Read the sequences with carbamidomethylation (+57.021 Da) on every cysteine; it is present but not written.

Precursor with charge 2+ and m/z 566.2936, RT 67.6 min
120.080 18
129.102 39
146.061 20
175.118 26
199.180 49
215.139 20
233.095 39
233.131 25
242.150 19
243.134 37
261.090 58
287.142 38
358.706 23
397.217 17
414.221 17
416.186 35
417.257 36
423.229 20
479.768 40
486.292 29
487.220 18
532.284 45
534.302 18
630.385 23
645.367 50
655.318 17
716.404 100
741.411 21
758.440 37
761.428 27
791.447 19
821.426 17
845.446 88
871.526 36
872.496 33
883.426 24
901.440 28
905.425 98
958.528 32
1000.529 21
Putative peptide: (ac)-MLEAIDKNR
How sure: confident
Mods: acetylation on the N-terminus
Intensity explained: 48%
Observed mass: 1130.573 Da
Peak identities:
- 146.061: a1
- 175.118: y1
- 215.139: internal LE-CO
- 243.134: internal LE
- 287.142: b2
- 358.706: y6++
- 414.221: y7-H2O++
- 416.186: b3
- 417.257: y3
- 423.229: y7++
- 479.768: y8++
- 487.220: b4
- 532.284: y4
- 645.367: y5
- 716.404: y6
- 845.446: y7
- 958.528: y8

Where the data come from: Sample species: Homo sapiens. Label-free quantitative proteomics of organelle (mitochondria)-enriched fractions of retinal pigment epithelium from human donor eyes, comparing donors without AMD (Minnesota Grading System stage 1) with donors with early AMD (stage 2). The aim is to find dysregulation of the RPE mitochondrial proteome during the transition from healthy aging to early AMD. The proteins underwent trypsin digestion. Data acquired on Orbitrap Fusion Lumos.